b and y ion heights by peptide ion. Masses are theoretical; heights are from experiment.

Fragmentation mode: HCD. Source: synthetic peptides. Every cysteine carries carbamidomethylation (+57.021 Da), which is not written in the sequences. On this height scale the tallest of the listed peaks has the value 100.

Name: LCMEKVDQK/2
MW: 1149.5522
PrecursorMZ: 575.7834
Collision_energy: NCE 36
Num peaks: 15
147.1128 41 y1
274.1220 100 b2
275.1714 54 y2
390.1983 44 y3
405.1625 9 b3
439.2260 7 y7(2+)
489.2667 56 y4
519.2413 60 y8(2+)
534.2051 7 b4
617.3617 47 y5
746.4043 48 y6
761.3685 9 b6
876.3954 37 b7
877.4448 93 y7
1037.4755 31 y8

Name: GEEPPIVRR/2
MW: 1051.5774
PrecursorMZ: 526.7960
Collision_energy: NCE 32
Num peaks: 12
175.1190 17 y1
187.0713 16 b2
316.1139 3 b3
320.7163 13 y5(2+)
369.2427 100 y6(2+)
430.2885 2 y3
433.7640 10 y7(2+)
498.2853 1 y8(2+)
543.3726 2 y4
640.4253 11 y5
737.4781 11 y6
878.4730 4 b8

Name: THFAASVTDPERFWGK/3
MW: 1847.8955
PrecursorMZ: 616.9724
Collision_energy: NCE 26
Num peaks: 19
147.1128 4 y1
204.1343 7 y2
239.1139 58 b2
386.1823 16 b3
457.2194 7 b4
460.2429 56 y7(2+)
528.2565 7 b5
568.2802 7 y9(2+)
615.2885 7 b6
617.8144 7 y10(2+)
661.3304 13 y11(2+)
696.8489 16 y12(2+)
714.3569 2 b7
732.3675 31 y13(2+)
805.9017 100 y14(2+)
919.4785 20 y7
930.4316 11 b9
1034.5054 4 y8
1135.5531 9 y9

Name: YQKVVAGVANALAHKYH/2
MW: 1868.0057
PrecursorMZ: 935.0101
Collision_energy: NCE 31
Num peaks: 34
156.0768 42 y1
292.1292 94 b2
319.1401 33 y2
420.2242 27 b3
447.2350 20 y3
519.2925 100 b4
584.2939 31 y4
618.3610 38 b5
626.3333 2 y12(2+)
655.3311 21 y5
675.8675 3 y13(2+)
689.3981 21 b6
725.4017 3 y14(2+)
746.4196 7 b7
768.4152 8 y6
775.9437 4 b15(2+)
789.4492 20 y15(2+)
839.4523 6 y7
845.4880 14 b8
857.4754 13 b16(2+)
916.5251 4 b9
953.4952 13 y8
1024.5323 27 y9
1101.6051 3 b11
1123.6007 6 y10
1180.6222 44 y11
1214.6892 6 b12
1251.6593 51 y12
1285.7263 3 b13
1350.7277 49 y13
1422.7852 6 b14
1449.7961 23 y14
1550.8801 4 b15
1577.8911 7 y15

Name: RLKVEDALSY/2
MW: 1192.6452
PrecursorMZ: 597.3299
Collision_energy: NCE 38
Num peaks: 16
182.0812 86 y1
269.1132 77 y2
270.1924 11 b2
313.7029 8 b5(2+)
371.2163 20 b6(2+)
398.2874 13 b3
406.7349 21 b7(2+)
463.2769 3 b8(2+)
497.3558 11 b4
506.7929 5 b9(2+)
568.2613 2 y5
626.3984 35 b5
741.4254 100 b6
812.4625 69 b7
925.5466 32 b8
1012.5786 8 b9

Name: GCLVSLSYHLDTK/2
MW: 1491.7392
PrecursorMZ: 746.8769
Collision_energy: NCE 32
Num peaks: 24
147.1128 8 y1
218.0594 100 b2
248.1605 26 y2
331.1435 69 b3
363.1874 10 y3
430.2119 6 b4
476.2715 14 y4
488.7585 1 y8(2+)
517.2439 3 b5
532.2745 5 y9(2+)
581.8088 4 y10(2+)
613.3304 27 y5
638.3508 3 y11(2+)
718.3661 2 y12(2+)
776.3937 14 y6
863.4258 37 y7
976.5098 20 y8
1017.4822 3 b9
1063.5419 95 y9
1130.5663 3 b10
1162.6102 44 y10
1245.5933 8 b11
1275.6943 14 y11
1346.6409 1 b12

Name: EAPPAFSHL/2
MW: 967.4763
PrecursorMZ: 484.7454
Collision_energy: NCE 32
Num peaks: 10
132.1019 8 y1
201.0870 8 b2
269.1608 19 y2
336.1792 42 y6(2+)
356.1928 10 y3
384.7056 100 y7(2+)
503.2613 12 y4
574.2984 17 y5
671.3511 81 y6
768.4039 26 y7

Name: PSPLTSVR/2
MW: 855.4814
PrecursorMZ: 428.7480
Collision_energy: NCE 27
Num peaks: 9
175.1190 3 y1
185.0921 32 b2
336.7056 87 y6(2+)
361.2194 4 y3
380.2216 9 y7(2+)
462.2671 31 y4
575.3511 19 y5
672.4039 100 y6
759.4359 27 y7

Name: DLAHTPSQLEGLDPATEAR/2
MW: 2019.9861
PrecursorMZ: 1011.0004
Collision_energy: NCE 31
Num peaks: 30
175.1190 5 y1
229.1183 3 b2
246.1561 11 y2
300.1554 1 b3
375.1987 2 y3
437.2143 27 b4
476.2463 2 y4
538.2620 39 b5
644.3362 100 y6
722.3468 1 b7
742.3730 2 y14(2+)
759.3632 5 y7
792.8969 1 y15(2+)
850.4053 2 b8
861.4263 4 y16(2+)
888.4260 1 b17(2+)
896.9448 2 y17(2+)
929.4687 11 y9
953.4869 1 y18(2+)
963.4894 2 b9
1058.5112 6 y10
1092.5320 2 b10
1149.5535 1 b11
1171.5953 5 y11
1262.6376 2 b12
1299.6539 2 y12
1377.6644 8 b13
1386.6859 3 y13
1483.7388 50 y14
1584.7864 10 y15